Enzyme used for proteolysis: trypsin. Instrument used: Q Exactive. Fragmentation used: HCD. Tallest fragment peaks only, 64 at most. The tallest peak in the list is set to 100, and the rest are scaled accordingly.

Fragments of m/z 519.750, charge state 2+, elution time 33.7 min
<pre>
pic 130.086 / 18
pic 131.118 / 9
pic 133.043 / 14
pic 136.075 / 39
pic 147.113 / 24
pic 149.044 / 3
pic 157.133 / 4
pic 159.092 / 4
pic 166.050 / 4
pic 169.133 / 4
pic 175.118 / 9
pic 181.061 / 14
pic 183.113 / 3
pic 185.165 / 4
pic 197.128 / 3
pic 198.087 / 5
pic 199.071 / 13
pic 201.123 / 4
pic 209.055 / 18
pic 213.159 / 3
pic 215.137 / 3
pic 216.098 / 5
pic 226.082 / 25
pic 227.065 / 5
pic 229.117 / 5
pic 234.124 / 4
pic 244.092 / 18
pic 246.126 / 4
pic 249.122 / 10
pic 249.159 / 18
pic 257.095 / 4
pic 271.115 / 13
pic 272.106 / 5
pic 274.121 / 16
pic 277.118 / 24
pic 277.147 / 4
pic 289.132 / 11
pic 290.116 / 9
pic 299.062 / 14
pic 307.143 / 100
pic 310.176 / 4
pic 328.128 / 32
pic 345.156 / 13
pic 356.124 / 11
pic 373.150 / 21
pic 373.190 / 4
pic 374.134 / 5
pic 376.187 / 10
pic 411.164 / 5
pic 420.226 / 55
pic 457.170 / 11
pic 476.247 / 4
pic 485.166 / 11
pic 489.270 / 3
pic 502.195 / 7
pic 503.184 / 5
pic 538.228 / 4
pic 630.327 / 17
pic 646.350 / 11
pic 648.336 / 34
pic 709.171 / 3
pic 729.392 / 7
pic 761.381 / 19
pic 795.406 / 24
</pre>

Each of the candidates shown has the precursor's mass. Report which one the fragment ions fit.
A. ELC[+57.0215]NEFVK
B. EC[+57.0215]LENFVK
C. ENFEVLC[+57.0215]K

Result: C, ENFEVLC[+57.0215]K.

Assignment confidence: 99%
Explained peaks:
* 130.086 = y1-NH3
* 133.043 = imm. C(cam)
* 147.113 = y1
* 185.165 = int(VL-CO)
* 201.123 = int(EV-CO)
* 213.159 = int(VL)
* 216.098 = a2
* 226.082 = b2-H2O
* 227.065 = b2-NH3
* 229.117 = int(EV)
* 244.092 = b2
* 246.126 = int(LC[+57.0215]-CO)
* 249.122 = int(FE-CO)
* 274.121 = int(LC[+57.0215])
* 277.118 = int(FE)
* 289.132 = y2-H2O
* 290.116 = y2-NH3
* 307.143 = y2
* 373.150 = b3-H2O
* 373.190 = int(VLC[+57.0215])
* 374.134 = b3-NH3
* 376.187 = int(FEV)
* 420.226 = y3
* 489.270 = int(FEVL)
* 502.195 = b4-H2O
* 630.327 = y5-H2O
* 648.336 = y5
* 795.406 = y6